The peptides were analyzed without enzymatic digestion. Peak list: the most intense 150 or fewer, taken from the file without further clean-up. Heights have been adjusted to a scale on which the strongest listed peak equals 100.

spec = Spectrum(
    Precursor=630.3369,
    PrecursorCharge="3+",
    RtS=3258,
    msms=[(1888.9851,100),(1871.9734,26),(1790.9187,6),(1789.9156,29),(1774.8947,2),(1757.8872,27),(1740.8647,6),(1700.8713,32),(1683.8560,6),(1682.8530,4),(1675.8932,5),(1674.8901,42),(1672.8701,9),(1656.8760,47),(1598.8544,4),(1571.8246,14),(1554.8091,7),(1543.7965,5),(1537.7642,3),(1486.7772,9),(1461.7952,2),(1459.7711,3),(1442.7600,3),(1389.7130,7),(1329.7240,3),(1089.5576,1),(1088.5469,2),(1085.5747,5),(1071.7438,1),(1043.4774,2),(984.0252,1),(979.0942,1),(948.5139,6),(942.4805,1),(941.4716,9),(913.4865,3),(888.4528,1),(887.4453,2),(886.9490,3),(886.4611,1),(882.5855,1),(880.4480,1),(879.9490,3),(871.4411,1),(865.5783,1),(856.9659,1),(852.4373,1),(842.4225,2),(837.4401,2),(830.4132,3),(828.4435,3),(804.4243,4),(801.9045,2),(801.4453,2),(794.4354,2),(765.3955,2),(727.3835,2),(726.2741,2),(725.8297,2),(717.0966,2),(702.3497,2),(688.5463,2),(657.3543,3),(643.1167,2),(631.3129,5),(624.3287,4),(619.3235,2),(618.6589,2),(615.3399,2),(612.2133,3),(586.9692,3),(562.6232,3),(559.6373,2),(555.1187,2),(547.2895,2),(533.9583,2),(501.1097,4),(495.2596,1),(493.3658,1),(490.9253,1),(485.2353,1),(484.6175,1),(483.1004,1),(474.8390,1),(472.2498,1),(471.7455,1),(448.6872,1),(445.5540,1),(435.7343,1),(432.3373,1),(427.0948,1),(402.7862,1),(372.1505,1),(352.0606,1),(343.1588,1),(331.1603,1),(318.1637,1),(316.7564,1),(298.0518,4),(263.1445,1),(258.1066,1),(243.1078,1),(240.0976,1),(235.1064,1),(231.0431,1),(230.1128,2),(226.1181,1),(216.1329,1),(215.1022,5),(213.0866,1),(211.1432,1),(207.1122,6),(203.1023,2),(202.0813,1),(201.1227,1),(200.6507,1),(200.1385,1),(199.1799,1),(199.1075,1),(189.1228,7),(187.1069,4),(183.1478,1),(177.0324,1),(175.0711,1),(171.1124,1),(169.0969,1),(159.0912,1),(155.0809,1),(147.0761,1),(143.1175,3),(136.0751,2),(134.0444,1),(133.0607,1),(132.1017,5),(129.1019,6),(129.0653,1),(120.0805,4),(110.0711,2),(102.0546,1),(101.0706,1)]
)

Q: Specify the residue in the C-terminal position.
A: Leucine or isoleucine, written L/I.

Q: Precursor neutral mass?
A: 1887.989 Da, found by subtracting 1.00728 from the m/z and multiplying the difference by 3.

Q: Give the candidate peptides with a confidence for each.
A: VDSKNIFHFKINQEGL 0.99

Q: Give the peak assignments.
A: 1888.9851 (prec), 1656.8760 (y14-H2O), 1674.8901 (y14), 1700.8713 (b14), 1789.9156 (y15), 1757.8872 (b15), 1571.8246 (b13), 1672.8701 (a14), 941.4716 (b8), 189.1228 (y2), 1554.8091 (b13-NH3), 948.5139 (y8), 1683.8560 (b14-NH3), 1790.9187 (y15 M+1), 1740.8647 (b15-NH3), 215.1022 (b2), 1675.8932 (y14 M+1), 1085.5747 (y9), 132.1017 (y1), 187.1069 (a2), 804.4243 (b7), 624.3287 (prec-H2O 3+), 1682.8530 (b14-H2O), 120.0805 (immonium F), 1329.7240 (b11), 1459.7711 (y12), 886.9490 (y15-NH3 2+), 913.4865 (a8), 657.3543 (b6), 110.0711 (immonium H), 1088.5469 (b9), 842.4225 (b14-NH3 2+), 801.4453 (y7), 230.1128 (internal-QE-CO), 794.4354 (y13 2+), 887.4453 (y15-NH3 2+ M+1), 243.1078 (internal-NQ), 886.4611 (y15-H2O 2+), 102.0546 (immonium E), 318.1637 (y3), 216.1329 (internal-SK), 171.1124 (y2-H2O), 101.0706 (immonium Q), 485.2353 (internal-INQE), 372.1505 (internal-NQE), 240.0976 (internal-QE-H2O), 331.1603 (internal-DSK), 258.1066 (internal-QE), 942.4805 (b8 M+1), 1089.5576 (b9 M+1)

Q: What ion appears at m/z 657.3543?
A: What appears at m/z 657.3543 is b6, namely the first 6 residues (VDSKNI), charge 1+.

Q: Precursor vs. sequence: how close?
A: The expected m/z is 630.3354, making the error +2.4 ppm.

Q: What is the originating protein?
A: Apolipoprotein B (APOB, E1BNR0), residues 1718 to 1733.